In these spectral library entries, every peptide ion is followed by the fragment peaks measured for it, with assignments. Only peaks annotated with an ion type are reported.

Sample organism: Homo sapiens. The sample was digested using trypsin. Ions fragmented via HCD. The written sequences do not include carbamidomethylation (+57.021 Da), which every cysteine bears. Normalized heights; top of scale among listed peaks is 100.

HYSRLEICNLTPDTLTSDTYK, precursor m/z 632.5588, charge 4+
102.055 15 imm(E)
110.072 100 imm(H)
129.102 69 y1-H2O
130.086 18 y1-NH3
133.043 15 imm(C(cam))
136.075 40 imm(Y)
147.113 33 y1
185.092 18 internal PD-CO
187.143 23 internal LT-CO
197.128 11 internal LT-H2O
213.086 35 internal PD
215.139 12 internal LT
273.134 19 a2
296.122 18 internal TPD-H2O
301.128 24 b2
310.177 16 y2
314.133 29 internal TPD
393.697 18 b6^2
411.223 15 y3
450.241 21 b7^2
463.228 11 b11^3
526.248 10 y4
530.255 47 b8^2
587.276 96 b9^2
613.280 26 y5
643.818 28 b10^2
694.337 11 b11^2
714.328 52 y6
786.386 21 b6
827.416 15 y7
899.474 13 b7
928.465 18 y8
1043.495 13 y9
1122.534 10 y10-H2O
1140.537 24 y10
1173.535 12 b9
Confidence: confident, 99%

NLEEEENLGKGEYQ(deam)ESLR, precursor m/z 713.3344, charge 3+
136.076 5 imm(Y)
175.119 17 y1
183.113 21 internal SL-H2O
186.124 5 internal GK
200.139 100 a2
201.123 10 internal SL
211.108 7 b2-NH3
215.139 6 internal LE-CO
228.134 27 b2
231.097 5 internal EE-CO
241.082 14 internal EE-H2O
243.134 5 internal LE
244.092 8 internal EN
259.092 14 internal EE
357.177 12 b3
370.124 8 internal EEE-H2O
375.235 9 y3
388.136 6 internal EEE
504.279 10 y4
555.774 7 y9^2
633.319 8 y5
762.372 8 y13^2
796.382 18 y6
826.889 7 y14^2
882.408 7 y15-H2O^2
891.413 11 y15^2
925.425 10 y7
946.931 8 y16-H2O^2
955.932 16 y16^2
982.447 68 y8
1110.545 9 y9
1167.562 46 y10
1280.650 11 y11
1394.686 7 y12
Confidence: confident, 99%

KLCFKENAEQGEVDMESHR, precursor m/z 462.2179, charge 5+
101.072 36 imm(Q)
102.056 93 imm(E)
104.054 19 imm(M)
110.072 22 imm(H)
120.082 100 imm(F)
159.077 26 internal GE-CO
175.120 44 y1
187.072 38 internal GE
215.103 15 internal VD
242.188 13 b2
312.177 18 y2
330.152 18 y5^2
387.664 51 y6^2
399.212 63 y3
402.216 16 b3
437.200 49 y7^2
452.226 16 b7-NH3^2
487.749 17 b8-NH3^2
492.716 17 y8-H2O^2
496.259 31 b8^2
510.246 12 y4-H2O
528.253 70 y4
530.230 33 y9^2
549.291 26 b4
552.271 16 b9-NH3^2
560.781 21 b9^2
561.279 24 b9^2+i
585.257 17 y10-H2O^2
585.752 33 y10-NH3^2
644.809 12 b11-NH3^2
659.295 60 y5
774.323 93 y6
873.393 29 y7
Confidence: confident, 99%

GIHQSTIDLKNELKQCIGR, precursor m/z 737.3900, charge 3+
101.071 16 imm(Q)
102.055 6 imm(E)
110.071 100 imm(H)
143.117 12 a2
158.092 9 y1-NH3
175.119 34 y1
197.128 5 internal TI-H2O
201.123 12 internal ID-CO
215.139 11 internal TI
216.097 5 internal QS
229.117 10 internal ID
232.139 5 y2
266.125 16 internal HQ
290.160 25 b3-H2O
308.172 22 b3
330.166 4 internal TID
436.227 5 b4
505.252 15 y4
616.289 5 y5-NH3
623.331 10 y10^2
633.312 27 y5
679.878 14 y11^2
680.690 4 y17^3
719.382 5 b7-H2O
761.406 28 y6
852.417 13 b8
874.491 20 y7
887.970 12 y15^2
888.473 15 y15^2+i
943.491 18 y16-NH3^2
952.002 5 y16^2
1003.533 16 y8
1100.548 5 y9-NH3
1117.584 28 y9
Confidence: probable, 90%